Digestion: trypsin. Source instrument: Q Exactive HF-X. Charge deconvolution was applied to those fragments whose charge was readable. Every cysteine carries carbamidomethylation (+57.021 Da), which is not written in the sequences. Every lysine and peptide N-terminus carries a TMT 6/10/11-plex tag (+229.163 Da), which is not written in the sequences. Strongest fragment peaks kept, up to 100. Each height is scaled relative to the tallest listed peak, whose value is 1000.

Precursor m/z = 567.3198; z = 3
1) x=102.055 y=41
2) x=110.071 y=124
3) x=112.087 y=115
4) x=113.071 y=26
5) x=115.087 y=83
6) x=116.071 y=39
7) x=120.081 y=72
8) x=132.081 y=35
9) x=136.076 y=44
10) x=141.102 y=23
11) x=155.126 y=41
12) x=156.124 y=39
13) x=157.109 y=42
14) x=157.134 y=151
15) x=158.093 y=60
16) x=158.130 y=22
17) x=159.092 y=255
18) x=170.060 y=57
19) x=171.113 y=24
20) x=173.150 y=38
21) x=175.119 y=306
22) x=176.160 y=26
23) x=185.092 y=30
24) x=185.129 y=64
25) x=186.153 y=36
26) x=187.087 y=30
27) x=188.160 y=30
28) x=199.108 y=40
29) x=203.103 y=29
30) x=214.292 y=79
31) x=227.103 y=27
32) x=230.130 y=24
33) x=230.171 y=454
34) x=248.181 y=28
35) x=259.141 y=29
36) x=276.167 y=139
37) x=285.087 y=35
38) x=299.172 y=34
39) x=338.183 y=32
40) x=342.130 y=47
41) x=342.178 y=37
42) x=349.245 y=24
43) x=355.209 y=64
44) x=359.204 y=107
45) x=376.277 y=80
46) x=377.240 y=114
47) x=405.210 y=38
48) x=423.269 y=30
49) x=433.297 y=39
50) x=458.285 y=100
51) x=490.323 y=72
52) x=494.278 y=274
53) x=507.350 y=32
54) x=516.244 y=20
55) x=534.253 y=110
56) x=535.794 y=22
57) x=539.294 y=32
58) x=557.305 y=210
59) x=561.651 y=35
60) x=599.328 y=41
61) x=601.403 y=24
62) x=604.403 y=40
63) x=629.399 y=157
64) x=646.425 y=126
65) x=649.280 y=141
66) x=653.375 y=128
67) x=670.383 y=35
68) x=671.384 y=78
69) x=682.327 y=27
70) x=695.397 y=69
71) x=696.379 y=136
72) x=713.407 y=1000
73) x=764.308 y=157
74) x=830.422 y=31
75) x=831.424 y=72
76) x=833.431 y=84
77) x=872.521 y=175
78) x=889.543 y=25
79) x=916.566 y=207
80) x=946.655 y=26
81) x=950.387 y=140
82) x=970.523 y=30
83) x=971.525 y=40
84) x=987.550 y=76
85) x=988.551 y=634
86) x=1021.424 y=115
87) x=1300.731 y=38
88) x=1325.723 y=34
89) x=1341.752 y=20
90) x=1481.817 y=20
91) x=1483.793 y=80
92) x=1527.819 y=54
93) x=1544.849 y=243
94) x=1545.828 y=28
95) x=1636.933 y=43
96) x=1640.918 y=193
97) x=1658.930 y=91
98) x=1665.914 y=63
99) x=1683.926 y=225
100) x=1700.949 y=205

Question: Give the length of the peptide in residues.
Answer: A total of 12 residues.

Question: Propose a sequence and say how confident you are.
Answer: FLRPEDPTRPSR [0.99]

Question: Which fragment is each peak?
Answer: immonium E 102.055, immonium R-NH3 112.087, immonium F 120.081, y1-H2O 157.109, y1-NH3 158.093, y1 175.119, whole tag 230.171, int(PED) 342.130, y3-NH3 342.178, a1 349.245, int(PTR) 355.209, y3 359.204, b1 377.240, b2 490.323, b6 2+ 494.278, int(PTRPS) 539.294, precursor-NH3 3+ 561.651, y5-NH3 599.328, b3-NH3 629.399, b3 646.425, b9 2+ 671.384, y6-H2O 695.397, y6-NH3 696.379, y6 713.407, b5 872.521, b6-NH3 970.523, b6 987.550, b9 1341.752

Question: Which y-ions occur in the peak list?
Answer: y1, y3 and y6.

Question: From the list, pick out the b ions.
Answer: b1, b2, b3, b5, b6 and b9.